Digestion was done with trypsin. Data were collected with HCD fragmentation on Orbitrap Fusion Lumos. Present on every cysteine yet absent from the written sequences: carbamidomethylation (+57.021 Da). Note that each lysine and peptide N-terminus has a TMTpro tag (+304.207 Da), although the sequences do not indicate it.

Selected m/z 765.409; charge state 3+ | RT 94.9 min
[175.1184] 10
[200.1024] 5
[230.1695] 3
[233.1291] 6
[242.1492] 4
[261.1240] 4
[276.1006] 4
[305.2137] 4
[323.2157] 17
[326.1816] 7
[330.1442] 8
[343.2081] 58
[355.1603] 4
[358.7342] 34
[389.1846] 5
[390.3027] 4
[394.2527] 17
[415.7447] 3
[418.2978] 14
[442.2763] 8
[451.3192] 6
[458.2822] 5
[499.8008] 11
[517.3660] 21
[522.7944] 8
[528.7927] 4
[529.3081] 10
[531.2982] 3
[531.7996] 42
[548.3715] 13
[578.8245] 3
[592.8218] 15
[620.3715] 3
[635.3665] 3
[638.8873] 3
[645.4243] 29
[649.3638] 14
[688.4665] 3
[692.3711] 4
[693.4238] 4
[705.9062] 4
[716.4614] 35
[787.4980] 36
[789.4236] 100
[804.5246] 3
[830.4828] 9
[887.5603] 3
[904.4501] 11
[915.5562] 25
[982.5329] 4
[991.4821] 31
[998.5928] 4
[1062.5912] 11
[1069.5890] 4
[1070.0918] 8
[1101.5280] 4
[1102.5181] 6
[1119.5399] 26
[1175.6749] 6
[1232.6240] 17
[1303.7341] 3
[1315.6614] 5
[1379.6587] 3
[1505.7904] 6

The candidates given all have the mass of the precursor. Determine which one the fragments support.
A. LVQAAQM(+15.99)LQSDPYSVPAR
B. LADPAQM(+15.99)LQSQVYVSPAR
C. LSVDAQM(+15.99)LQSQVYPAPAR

A
Per candidate, the matched b and y ions number 21 for A, 5 for B and 3 for C.

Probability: 99%
Ions assigned: 175.1184 -> y1; 343.2081 -> y3; 442.2763 -> y4; 529.3081 -> y5; 692.3711 -> y6; 789.4236 -> y7; 904.4501 -> y8; 991.4821 -> y9; 1119.5399 -> y10; 1232.6240 -> y11; 1379.6587 -> y12; 418.2978 -> b1; 517.3660 -> b2; 645.4243 -> b3; 716.4614 -> b4; 787.4980 -> b5; 915.5562 -> b6; 1062.5912 -> b7; 1175.6749 -> b8; 1303.7341 -> b9; 1505.7904 -> b11; 326.1816 -> y3-NH3; 1101.5280 -> y10-H2O; 1102.5181 -> y10-NH3; 1315.6614 -> y12-CH4SO; 998.5928 -> b7-CH4SO; 390.3027 -> a1; 688.4665 -> a4; 887.5603 -> a6; 200.1024 -> internal QA; 233.1291 -> internal M(+15.99)L-CO; 242.1492 -> internal LQ; 261.1240 -> internal M(+15.99)L; 276.1006 -> internal QM(+15.99); 389.1846 -> internal QM(+15.99)L; 305.2137 -> intact tag